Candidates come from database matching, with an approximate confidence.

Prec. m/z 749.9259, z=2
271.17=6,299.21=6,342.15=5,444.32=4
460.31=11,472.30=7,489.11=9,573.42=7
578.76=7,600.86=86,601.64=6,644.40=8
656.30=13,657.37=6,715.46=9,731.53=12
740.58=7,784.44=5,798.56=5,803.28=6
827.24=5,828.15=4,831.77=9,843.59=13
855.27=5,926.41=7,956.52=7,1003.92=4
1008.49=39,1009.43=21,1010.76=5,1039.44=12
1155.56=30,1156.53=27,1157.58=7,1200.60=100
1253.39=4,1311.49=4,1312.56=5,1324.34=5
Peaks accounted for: 460.31: y4; 573.42: y5 +I; 644.40: y6 +A; 715.46: y7 +A; 843.59: y8 +Q; 956.52: y9 +L; 1200.60: y11 +PF; 600.86: y11^2+; 299.21: b4; 656.30: b7 +PFL; 784.44: b8 +Q; 926.41: b10 +AA; 1039.44: b11 +I; 271.17: a4
Top candidate: GGAIPFLQAAIDVAR
Confidence: 0.99
Runners-up: none in contention
Modified residues: none
Elemental formula: C68H111N19O19
Monoisotopic mass: 1497.8304 Da
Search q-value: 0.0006
Precursor neutral mass: 1497.837 Da
Residues whose order the peaks leave open: G1-I4, P5-F6, D12-R15

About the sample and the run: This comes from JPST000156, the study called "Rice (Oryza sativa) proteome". Sample source (organism): Oryza sativa. Experimental condition: material: undifferentiated cultured cells; extract: tryptic digest; fraction: IEF fraction 4. Proteolysis was carried out with trypsin. Acquisition was done on LTQ Orbitrap. The fragment scans are low resolution (about ±0.5 m/z).